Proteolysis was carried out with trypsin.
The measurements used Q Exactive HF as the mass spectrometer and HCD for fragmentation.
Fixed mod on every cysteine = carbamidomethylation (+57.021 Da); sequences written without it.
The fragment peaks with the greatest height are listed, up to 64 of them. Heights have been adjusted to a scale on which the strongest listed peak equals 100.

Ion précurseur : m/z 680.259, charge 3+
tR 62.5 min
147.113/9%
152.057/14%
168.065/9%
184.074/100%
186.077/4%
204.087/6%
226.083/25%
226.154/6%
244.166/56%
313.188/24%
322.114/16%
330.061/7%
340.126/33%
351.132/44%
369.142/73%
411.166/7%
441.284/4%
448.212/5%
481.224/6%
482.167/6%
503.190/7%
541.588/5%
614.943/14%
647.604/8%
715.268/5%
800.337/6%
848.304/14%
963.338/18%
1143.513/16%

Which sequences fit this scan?
SDHYTEDDQES[Phospho]LKS[Phospho]PK, probability 99%

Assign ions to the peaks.
244.166 -> y2, 340.126 -> b3, 313.188 -> y3-H3PO4, 963.338 -> b8, 322.114 -> b3-H2O, 848.304 -> b7, 147.113 -> y1, 647.604 -> prec-H3PO4³⁺, 411.166 -> y3, 503.190 -> b4, 226.154 -> y2-H2O, 482.167 -> b8²⁺, 715.268 -> b6-H2O, 441.284 -> y4-H3PO4

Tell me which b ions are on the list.
b3, b4, b7 and b8.